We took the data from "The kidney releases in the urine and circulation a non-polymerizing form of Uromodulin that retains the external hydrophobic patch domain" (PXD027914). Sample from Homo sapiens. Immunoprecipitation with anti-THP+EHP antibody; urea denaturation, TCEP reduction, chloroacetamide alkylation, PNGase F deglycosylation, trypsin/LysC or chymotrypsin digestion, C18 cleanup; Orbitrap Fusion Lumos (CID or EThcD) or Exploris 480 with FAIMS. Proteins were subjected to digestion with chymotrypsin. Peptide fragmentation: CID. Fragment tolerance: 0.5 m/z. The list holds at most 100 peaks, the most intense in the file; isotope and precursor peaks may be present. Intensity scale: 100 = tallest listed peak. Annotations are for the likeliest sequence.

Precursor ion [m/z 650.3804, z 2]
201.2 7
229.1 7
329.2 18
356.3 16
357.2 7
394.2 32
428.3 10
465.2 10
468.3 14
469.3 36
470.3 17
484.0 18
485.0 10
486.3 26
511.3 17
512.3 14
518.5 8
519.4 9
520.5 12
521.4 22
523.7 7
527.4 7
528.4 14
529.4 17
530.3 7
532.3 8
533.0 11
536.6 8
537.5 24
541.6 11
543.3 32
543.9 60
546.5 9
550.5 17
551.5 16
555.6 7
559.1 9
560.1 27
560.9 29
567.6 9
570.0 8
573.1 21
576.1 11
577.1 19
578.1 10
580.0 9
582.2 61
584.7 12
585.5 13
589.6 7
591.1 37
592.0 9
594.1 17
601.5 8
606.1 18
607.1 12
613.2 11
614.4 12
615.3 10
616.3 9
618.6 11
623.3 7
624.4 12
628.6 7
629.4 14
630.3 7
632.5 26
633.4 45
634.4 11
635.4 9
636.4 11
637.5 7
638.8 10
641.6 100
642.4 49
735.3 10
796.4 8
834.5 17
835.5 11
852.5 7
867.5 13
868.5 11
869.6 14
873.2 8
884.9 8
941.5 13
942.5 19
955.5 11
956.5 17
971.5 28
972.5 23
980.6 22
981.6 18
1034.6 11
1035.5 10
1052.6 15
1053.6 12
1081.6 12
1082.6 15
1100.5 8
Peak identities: y5 at 532.3; y6 at 629.4; y10 at 971.5; y11++ at 550.5; b3 at 329.2; b5 at 527.4; b6 at 614.4; b9 at 867.5; b10 at 980.6; b11 at 1081.6; b12++ at 591.1; precursor-H2O++ at 641.6; y6 isotope at 630.3
Possible sequences:
#1 SLKPTSGPVLTVT	high
PTMs: none
Elemental formula: C58H102N14O19
Monoisotopic mass: 1298.7446 Da
Intensity explained: 18%
Cleavages seen: 10 of 12
Protein's organism: Homo sapiens
Precursor neutral mass: 1298.746 Da
Order not fixed by the main ion series: S1-L2, P4-T5